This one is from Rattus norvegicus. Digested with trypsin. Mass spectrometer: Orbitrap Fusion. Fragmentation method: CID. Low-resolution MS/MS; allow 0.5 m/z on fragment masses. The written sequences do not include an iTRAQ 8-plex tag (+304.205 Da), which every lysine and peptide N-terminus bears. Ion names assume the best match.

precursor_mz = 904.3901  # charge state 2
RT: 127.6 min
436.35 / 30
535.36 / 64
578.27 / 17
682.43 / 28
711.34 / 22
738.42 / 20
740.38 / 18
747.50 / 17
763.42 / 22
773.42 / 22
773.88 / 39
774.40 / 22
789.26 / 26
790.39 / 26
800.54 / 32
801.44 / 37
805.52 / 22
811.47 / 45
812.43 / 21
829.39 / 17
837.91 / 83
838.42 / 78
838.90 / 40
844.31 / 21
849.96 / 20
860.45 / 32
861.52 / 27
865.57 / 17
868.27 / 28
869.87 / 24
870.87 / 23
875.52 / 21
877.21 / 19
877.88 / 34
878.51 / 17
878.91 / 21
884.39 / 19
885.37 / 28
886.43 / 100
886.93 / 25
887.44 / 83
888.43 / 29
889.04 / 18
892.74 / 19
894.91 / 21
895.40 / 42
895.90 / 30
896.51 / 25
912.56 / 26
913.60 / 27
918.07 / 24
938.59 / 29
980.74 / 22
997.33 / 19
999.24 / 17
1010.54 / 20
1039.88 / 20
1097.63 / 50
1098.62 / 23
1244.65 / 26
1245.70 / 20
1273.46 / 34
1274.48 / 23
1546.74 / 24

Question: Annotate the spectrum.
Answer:
711.34  y6
997.33  y9
1273.46  y11
436.35  b1
535.36  b2
682.43  b3
811.47  b4
912.56  b5
1097.63  b7
1244.65  b8
895.40  parent-H2O++
812.43  b4 iso1
1098.62  b7 iso1
1245.70  b8 iso1
1274.48  y11 iso1

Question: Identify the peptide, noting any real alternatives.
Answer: MVFETGQFDDAED
Certainty: 0.99
Also possible: none found

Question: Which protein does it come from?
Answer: Coordinator of PRMT5 and differentiation stimulator (Coprs, A0ABK0L8L8), residues 246 to 258.

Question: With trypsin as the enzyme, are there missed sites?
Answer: Zero missed sites.

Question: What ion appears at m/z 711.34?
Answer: Identity of m/z 711.34: y6 - the last 6 residues (FDDAED), charge 1+.